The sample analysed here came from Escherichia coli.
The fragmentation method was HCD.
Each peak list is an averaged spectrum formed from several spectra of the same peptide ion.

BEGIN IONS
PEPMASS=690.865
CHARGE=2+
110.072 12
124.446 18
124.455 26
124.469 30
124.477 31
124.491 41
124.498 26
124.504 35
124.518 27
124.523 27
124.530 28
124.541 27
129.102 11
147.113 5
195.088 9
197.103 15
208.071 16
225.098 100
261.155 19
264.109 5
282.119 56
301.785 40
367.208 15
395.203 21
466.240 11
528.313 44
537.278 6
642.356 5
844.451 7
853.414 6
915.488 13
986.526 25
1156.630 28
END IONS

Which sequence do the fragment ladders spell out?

For precursor m/z 690.865 and charge 2+: neutral mass 1379.715 Da.

We read the y series from the C-terminus, starting from water plus a proton (19.018):
y1 147.113: +128.095 = K
y2 261.155: +114.042 = N
y(n) 528.313: +267.158 = a stretch of undetermined residues
y(n) 642.356: +114.043 = N
y(n) 844.451: +202.095 = a gap consistent with A + M, or C + V, or T + T
y(n) 915.488: +71.037 = A
y(n) 986.526: +71.038 = A
y(n) 1156.630: +170.104 = a gap consistent with A + V, or G + L/I
Final y -> MH+: 224.09 = a gap consistent with H + S

The b series goes from the N-terminus, and its starting value is a proton (1.007):
b2 225.098: +224.091 = a gap consistent with H + S
b3 282.119: +57.021 = G
b4 395.203: +113.084 = L/I
b5 466.240: +71.037 = A
b6 537.278: +71.038 = A
b(n) 853.414: +316.136 = a stretch of undetermined residues

The steps fix (224.091 Da)GLAA(202.095 Da)N(267.158 Da)NK, where a mass stands for residues that they leave open. L = Leu or Ile.

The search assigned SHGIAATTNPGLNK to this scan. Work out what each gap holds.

SH accounts for the 224.091 gap (calc. 224.091).
TT accounts for the 202.095 gap (calc. 202.095).
PGL accounts for the 267.158 gap (calc. 267.158).
Peptide mass: 1379.716 Da (calculated).

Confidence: 99%
Labelled peaks: 147.113 y1, 261.155 y2, 528.313 y5, 642.356 y6, 844.451 y8, 915.488 y9, 986.526 y10, 1156.630 y12, 225.098 b2, 282.119 b3, 395.203 b4, 466.240 b5, 537.278 b6, 853.414 b9, 129.102 y1-H2O, 264.109 b3-H2O, 197.103 a2, 367.208 a4, 195.088 int. HG, 110.072 H immonium